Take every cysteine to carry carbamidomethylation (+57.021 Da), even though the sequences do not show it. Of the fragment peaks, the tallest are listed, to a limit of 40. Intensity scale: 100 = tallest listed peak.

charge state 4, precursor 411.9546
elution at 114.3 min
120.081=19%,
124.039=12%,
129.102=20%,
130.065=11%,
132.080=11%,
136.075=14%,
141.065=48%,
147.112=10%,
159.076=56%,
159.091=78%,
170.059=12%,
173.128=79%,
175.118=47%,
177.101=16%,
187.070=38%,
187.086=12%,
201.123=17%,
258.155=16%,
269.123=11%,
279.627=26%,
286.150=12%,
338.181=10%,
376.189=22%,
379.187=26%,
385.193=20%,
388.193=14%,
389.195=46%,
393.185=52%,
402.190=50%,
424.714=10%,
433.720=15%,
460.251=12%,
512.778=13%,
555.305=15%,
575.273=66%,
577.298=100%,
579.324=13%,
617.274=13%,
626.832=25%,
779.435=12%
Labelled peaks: nothing assigned
Candidate peptides: unknown
Observed mass: 1643.789 Da

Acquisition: The proteins were cleaved with trypsin. MS instrument: Q Exactive | fragmentation: HCD.